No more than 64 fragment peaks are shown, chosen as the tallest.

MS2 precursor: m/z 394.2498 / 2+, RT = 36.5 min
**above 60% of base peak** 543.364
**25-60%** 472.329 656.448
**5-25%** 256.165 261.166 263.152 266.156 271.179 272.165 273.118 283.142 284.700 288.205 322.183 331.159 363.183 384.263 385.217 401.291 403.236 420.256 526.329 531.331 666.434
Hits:
* MLAAILR: 0.98
Formula: C35H66N10O8S | Intensity explained: 57% | Bond coverage: 5 of 6 | Order taken from the database: L6-R7
Assignments:
| m/z | ion |
|---|---|
| 271.179 | y2-NH3 |
| 288.205 | y2 |
| 384.263 | y3-NH3 |
| 401.291 | y3 |
| 472.329 | y4 |
| 543.364 | y5 |
| 656.448 | y6 |

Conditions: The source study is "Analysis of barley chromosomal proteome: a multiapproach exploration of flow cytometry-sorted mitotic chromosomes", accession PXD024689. The sample analysed here came from Hordeum vulgare. The study characterises the proteome of barley mitotic metaphase chromosomes purified by flow cytometric sorting, testing several nuclease-assisted protein extraction and peptide fractionation protocols. Enrichment of chromosomal proteins was assessed against the original root-tip homogenate and the chromosome-depleted fraction. Sample conditions: strain: Morex. The protease here was trypsin. Tandem mass spectra were obtained on maXis.